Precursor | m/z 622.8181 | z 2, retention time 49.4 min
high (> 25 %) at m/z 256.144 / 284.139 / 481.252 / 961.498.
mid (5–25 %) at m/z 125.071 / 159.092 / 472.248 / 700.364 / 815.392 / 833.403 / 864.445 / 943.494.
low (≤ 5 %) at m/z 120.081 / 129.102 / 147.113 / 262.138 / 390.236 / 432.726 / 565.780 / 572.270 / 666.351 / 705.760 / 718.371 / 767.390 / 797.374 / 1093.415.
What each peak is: immonium F at 120.081, y1-H2O at 129.102, y1 at 147.113, immonium W at 159.092, a2 at 256.144, y2 at 262.138, b2 at 284.139, y3 at 390.236, y7^2 at 432.726, y8-H2O^2 at 472.248, y8^2 at 481.252, y9-NH3^2 at 565.780, int. PPTFE at 572.270, y5 at 666.351, int. PPTFEK at 700.364, y6 at 767.390, y7 at 864.445, y8-H2O at 943.494, y8 at 961.498
Candidates, best first:
* PWPPTFEKDK [99%]
Mods: none; Molecular formula: C60H85N13O16; Monoisotopic mass: 1243.6237 Da; Precursor error: -1.7 ppm; Protein's organism: Homo sapiens; Measured neutral mass: 1243.622 Da

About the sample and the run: The sample was taken from Homo sapiens. The experiment used HCD for fragmentation.